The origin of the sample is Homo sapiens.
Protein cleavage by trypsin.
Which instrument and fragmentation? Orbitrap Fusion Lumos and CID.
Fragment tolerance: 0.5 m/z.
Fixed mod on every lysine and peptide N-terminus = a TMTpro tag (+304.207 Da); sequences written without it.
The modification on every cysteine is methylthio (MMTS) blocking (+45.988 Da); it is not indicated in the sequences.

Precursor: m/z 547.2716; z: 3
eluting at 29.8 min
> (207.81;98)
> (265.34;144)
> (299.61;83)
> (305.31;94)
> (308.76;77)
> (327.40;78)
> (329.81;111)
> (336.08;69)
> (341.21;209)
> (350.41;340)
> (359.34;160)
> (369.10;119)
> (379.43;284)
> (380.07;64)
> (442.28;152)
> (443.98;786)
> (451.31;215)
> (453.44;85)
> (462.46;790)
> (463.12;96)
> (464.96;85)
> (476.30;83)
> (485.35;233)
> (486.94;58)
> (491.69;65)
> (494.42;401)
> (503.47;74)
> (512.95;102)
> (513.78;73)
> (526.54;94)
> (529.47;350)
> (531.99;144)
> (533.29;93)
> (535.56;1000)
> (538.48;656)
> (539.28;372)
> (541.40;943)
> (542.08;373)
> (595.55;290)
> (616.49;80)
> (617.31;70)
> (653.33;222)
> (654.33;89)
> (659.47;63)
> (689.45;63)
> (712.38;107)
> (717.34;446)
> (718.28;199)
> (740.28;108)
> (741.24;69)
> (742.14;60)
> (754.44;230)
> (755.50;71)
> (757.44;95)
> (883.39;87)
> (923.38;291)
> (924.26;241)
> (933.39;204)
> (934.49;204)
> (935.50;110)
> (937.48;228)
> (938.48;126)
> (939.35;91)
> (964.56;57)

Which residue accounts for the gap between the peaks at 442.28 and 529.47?
The residue mass of serine (S) is 87.03, which matches the gap of 87.19.

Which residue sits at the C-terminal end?
R = arginine.

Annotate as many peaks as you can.
538.48 is y4, 712.38 is y6 +SS, 923.38 is y8 +PN, 462.46 is y8²⁺, 512.95 is y9²⁺ +T, 442.28 is b1 +H, 529.47 is b2 +S, 265.34 is b2²⁺, 308.76 is b3²⁺ +S, 717.34 is b4 +T, 359.34 is b4²⁺, 464.96 is b6²⁺ +PN, 689.45 is a4, 541.40 is p-H2O³⁺, 718.28 is b4+i

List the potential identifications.
HSSTPNSSEFSR [95%]

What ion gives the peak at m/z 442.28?
m/z 442.28 is b1: the first residue (H), charge 1+.